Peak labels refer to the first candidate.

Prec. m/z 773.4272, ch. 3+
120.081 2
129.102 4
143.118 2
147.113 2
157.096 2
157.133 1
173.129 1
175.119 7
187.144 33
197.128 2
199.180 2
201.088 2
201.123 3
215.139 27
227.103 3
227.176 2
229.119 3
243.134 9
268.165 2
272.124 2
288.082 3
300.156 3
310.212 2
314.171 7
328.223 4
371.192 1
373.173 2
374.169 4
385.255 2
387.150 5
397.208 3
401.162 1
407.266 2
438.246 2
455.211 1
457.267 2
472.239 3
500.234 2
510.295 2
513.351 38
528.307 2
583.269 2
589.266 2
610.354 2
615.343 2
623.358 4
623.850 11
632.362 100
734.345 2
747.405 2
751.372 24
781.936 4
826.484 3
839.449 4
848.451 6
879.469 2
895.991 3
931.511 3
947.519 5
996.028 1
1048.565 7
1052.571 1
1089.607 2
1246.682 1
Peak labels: 175.119 is y1, 385.255 is y3, 513.351 is y4, 826.484 is y7, 632.362 is y11 2+, 781.936 is y14 2+, 839.449 is y15 2+, 895.991 is y16 2+, 931.511 is y17 2+, 996.028 is y18 2+, 1052.571 is y19 2+, 215.139 is b2, 328.223 is b3, 457.267 is b4, 528.307 is b5, 1246.682 is y11-NH3, 623.358 is y11-H2O 2+, 623.850 is y11-NH3 2+, 197.128 is b2-H2O, 310.212 is b3-H2O, 510.295 is b5-H2O, 187.144 is a2, 199.180 is LL-CO internal, 201.088 is EA internal, 201.123 is ID-CO internal, 227.176 is LL internal, 229.119 is ID internal, 243.134 is LE internal, 300.156 is AID internal, 314.171 is LEA internal, 371.192 is AIDA internal, 397.208 is AIDP internal, 438.246 is PPSR internal
Candidate sequences: {"TLLEAIDAIDPPSRPTDKPLR": "firm"}
Molecular formula: C102H172N28O33 | Intensity explained: 75% | Order not shown by the fragments: T1-L2, A8-D10, P11-R14, P15-D17, P19-L20

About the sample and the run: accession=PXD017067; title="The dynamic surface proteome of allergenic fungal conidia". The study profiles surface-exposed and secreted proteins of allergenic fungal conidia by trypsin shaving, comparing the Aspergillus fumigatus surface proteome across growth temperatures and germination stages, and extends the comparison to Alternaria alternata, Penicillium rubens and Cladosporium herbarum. Sample conditions: organism: Alternaria alternata; material: resting conidia. Digestion of the proteins employed trypsin. MS instrument: Q Exactive.